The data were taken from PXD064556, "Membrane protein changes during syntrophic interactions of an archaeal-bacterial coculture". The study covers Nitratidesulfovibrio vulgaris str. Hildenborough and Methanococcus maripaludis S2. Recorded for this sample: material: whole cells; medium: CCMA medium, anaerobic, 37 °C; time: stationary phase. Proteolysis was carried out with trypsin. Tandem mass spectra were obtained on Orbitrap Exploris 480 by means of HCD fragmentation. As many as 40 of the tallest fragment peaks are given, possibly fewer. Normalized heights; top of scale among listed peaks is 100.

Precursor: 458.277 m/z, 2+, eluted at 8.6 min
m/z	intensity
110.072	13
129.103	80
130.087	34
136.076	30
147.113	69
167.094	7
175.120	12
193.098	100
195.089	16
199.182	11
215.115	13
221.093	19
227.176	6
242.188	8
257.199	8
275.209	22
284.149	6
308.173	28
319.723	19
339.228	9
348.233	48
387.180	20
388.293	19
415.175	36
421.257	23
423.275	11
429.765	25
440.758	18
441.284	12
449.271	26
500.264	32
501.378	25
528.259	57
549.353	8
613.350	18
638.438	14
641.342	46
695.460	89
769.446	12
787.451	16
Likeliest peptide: GYGHILKK (confidence 0.99)
Modifications: none | Elemental formula: C43H70N12O10 | Intensity explained: 90% | Bond coverage: 7 of 7 | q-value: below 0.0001 | Source protein: Phosphoenolpyruvate synthase (DVU_1833, Q72B07) | Measured neutral mass: 914.539 Da | Stretches of unproven order: none
Fragment matches:
y1 147.113
y2 275.209
y3 388.293
y4 501.378
y5 638.438
y5²⁺ 319.723
y6 695.460
y6²⁺ 348.233
y7²⁺ 429.765
b2 221.093
b4 415.175
b5 528.259
b6 641.342
b7 769.446
y1-H2O 129.103
y1-NH3 130.087
y2-H2O 257.199
a2 193.098
a4 387.180
a5 500.264
a6 613.350
parent-H2O²⁺ 449.271
int(GH-CO) 167.094
int(GH) 195.089
int(IL-CO) 199.182
int(IL) 227.176
int(LK) 242.188
int(GHI) 308.173
int(GHIL) 421.257
imm H 110.072
imm Y 136.076